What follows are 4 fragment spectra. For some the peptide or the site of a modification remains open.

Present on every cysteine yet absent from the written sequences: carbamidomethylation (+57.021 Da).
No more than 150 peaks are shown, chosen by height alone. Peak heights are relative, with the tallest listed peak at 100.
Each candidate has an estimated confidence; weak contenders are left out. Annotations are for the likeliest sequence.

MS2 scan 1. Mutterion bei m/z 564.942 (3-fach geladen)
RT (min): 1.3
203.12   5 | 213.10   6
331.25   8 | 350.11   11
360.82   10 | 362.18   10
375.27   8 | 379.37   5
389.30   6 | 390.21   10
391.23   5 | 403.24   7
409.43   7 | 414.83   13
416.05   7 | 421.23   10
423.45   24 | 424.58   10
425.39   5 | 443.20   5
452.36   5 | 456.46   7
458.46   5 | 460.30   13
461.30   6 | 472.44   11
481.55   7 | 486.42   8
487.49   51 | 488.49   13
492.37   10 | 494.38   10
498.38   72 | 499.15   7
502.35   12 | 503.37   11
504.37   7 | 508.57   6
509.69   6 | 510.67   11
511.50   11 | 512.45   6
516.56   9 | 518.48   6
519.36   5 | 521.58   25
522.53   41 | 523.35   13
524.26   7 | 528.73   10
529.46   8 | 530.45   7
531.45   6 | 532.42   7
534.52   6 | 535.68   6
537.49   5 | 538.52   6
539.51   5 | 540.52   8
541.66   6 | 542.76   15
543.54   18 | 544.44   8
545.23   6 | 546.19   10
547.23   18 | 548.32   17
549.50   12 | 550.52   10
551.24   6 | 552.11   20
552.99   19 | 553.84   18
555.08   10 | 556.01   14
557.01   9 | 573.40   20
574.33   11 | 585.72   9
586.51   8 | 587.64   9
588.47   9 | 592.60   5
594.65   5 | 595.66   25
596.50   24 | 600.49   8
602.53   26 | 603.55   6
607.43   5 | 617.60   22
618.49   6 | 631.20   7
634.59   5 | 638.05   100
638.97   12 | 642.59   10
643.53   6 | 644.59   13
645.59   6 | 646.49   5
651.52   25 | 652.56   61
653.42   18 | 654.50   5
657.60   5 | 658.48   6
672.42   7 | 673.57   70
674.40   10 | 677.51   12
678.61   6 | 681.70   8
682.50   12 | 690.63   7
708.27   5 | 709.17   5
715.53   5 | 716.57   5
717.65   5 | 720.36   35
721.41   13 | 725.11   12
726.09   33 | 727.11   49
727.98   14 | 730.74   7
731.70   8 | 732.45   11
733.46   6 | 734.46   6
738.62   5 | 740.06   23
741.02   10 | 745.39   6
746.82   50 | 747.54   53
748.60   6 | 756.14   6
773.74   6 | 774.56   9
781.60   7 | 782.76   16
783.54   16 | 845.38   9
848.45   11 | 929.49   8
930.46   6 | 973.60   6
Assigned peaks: -
Plausible peptides: no peptide assigned

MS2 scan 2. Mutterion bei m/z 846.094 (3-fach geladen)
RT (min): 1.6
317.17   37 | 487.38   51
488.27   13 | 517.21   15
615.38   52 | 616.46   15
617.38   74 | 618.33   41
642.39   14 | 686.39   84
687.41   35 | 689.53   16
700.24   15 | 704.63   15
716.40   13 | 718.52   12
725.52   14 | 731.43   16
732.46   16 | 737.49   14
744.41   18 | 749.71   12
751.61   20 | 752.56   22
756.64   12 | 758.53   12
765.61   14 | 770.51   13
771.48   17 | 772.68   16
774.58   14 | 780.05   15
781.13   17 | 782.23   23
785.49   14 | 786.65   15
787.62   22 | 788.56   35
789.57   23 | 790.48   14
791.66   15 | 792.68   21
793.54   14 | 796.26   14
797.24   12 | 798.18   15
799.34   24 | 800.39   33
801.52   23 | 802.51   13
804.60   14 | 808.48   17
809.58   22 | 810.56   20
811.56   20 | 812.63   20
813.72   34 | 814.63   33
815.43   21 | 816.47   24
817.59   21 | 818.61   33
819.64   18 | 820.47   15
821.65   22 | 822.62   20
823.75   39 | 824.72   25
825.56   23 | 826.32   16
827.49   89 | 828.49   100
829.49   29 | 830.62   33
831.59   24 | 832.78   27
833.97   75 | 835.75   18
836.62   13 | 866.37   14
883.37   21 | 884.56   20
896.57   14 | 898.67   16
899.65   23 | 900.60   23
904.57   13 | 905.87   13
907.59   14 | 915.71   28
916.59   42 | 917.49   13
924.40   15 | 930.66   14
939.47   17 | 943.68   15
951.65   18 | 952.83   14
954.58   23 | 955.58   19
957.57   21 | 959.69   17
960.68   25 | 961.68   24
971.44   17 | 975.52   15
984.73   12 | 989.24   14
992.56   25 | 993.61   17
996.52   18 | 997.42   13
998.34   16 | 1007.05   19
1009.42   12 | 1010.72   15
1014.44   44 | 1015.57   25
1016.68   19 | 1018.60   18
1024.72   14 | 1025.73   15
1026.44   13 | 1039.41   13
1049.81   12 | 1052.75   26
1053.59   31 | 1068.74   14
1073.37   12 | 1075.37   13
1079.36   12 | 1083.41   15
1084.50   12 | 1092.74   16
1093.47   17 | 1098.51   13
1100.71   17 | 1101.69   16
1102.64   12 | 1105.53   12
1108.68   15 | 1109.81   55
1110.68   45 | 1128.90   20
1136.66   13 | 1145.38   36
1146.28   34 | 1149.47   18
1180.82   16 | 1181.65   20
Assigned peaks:
  916.59 y8
  1053.59 y19++
  1181.65 b21++
  617.38 y5 or b5
  896.57 y16++ or b16++
  960.68 y17++ or b17++
  917.49 y8 iso1
Plausible peptides: {"(ac)-FQLSVQDIHPGEQVGNKEEAIR": "40%", "something unlisted": "60%"}

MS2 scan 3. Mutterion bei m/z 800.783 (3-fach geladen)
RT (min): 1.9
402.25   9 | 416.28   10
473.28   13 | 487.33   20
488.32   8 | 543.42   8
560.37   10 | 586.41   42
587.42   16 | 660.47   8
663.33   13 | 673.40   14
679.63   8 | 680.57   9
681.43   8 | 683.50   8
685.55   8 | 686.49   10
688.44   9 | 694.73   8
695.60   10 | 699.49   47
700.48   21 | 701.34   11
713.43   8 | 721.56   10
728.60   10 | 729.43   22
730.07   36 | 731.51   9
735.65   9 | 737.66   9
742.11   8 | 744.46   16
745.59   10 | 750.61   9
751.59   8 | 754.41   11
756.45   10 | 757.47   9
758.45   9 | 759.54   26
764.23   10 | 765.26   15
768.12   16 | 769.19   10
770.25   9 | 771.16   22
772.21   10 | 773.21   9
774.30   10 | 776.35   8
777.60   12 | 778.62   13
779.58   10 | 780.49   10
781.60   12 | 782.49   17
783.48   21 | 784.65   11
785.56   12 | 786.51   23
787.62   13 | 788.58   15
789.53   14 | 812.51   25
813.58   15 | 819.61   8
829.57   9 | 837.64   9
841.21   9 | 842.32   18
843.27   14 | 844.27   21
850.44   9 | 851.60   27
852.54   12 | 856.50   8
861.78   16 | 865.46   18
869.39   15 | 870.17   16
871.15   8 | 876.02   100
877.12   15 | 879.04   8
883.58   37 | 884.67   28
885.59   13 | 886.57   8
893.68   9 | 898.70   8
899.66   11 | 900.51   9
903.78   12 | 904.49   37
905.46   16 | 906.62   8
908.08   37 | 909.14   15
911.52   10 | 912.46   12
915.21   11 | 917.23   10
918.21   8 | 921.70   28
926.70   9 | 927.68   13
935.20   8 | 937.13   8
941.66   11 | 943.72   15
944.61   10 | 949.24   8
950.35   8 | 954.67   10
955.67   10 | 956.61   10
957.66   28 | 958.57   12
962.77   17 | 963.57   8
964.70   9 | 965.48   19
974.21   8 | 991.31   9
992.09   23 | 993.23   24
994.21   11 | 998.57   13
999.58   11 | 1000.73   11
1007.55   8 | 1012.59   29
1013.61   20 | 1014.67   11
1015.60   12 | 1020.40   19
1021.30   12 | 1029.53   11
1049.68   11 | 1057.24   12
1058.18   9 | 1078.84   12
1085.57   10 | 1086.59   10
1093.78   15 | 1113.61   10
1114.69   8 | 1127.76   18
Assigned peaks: -
Plausible peptides: unknown

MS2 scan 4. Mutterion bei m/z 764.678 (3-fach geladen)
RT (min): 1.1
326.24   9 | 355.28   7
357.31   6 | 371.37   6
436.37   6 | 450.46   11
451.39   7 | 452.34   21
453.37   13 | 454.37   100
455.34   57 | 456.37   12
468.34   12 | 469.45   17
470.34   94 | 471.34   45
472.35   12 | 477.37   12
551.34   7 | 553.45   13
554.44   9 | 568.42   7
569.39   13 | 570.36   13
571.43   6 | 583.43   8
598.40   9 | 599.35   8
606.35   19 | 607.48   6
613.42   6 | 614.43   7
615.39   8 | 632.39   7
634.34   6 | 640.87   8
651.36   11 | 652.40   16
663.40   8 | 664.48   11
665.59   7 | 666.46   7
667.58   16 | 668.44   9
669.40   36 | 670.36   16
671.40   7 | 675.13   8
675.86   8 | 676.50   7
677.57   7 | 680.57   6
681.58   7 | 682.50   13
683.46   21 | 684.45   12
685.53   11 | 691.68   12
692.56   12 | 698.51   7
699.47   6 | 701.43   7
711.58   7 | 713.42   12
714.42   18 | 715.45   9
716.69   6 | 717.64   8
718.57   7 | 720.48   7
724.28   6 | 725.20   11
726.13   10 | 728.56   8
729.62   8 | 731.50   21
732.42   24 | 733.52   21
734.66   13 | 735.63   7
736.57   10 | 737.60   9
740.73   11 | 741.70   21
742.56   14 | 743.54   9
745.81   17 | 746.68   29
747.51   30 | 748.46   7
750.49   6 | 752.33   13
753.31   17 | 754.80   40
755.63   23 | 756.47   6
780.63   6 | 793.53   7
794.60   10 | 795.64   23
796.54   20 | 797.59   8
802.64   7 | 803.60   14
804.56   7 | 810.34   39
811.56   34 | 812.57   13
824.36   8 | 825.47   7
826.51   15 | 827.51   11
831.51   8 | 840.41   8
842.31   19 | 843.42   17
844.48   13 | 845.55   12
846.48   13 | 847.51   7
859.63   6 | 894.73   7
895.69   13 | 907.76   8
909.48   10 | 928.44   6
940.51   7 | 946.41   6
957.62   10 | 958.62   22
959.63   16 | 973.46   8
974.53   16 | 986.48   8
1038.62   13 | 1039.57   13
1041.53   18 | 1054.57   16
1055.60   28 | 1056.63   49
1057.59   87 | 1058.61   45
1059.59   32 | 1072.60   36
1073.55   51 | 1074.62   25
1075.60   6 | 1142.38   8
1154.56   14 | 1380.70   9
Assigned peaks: -
Plausible peptides: no peptide assigned

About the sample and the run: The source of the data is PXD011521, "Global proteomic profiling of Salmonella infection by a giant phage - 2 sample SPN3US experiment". The sample was digested using trypsin. Measurements were performed with LTQ Orbitrap Velos as the instrument. The fragment scans are low resolution (about ±0.5 m/z).